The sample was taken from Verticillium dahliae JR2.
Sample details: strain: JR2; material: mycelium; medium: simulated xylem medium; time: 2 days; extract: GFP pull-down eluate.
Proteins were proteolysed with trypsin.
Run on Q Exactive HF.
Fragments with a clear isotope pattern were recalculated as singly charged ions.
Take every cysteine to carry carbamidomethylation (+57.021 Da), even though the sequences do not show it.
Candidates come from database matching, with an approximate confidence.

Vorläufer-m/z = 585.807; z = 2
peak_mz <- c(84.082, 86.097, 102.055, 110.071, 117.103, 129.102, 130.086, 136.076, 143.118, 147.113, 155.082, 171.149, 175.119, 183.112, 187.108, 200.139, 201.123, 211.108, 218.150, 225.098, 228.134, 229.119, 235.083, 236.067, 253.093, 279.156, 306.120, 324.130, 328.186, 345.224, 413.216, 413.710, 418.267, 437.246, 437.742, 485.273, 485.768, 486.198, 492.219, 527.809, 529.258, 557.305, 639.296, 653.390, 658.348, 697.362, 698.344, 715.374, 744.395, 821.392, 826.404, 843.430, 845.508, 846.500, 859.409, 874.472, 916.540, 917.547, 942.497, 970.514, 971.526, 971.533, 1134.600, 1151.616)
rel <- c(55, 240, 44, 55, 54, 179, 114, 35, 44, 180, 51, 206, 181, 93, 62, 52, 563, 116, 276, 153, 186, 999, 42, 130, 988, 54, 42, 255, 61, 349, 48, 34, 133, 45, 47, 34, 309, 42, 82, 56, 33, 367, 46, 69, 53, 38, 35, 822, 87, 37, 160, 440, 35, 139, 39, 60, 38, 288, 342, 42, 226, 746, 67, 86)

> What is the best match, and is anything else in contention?
VEVQGTPDGIR [confident]

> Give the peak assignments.
m/z 86.097: Imm-L/I
m/z 102.055: Imm-E
m/z 175.119: y1
m/z 200.139: int VQ-CO
m/z 201.123: a2
m/z 211.108: b2-H2O
m/z 228.134: int VQ
m/z 229.119: b2
m/z 279.156: y5^2
m/z 328.186: b3
m/z 345.224: y3
m/z 413.216: y8-H2O^2
m/z 413.710: y8-NH3^2
m/z 557.305: y5
m/z 658.348: y6
m/z 697.362: y7-H2O
m/z 698.344: y7-NH3
m/z 715.374: y7
m/z 826.404: b8
m/z 843.430: y8
m/z 942.497: y9

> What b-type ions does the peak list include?
b2, b3 and b8.

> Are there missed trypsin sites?
No missed cleavages.

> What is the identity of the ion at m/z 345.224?
m/z 345.224 corresponds to y3, i.e. the last 3 residues (GIR), charge 1+.

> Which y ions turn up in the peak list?
y1, y3, y5, y6, y7, y8 and y9.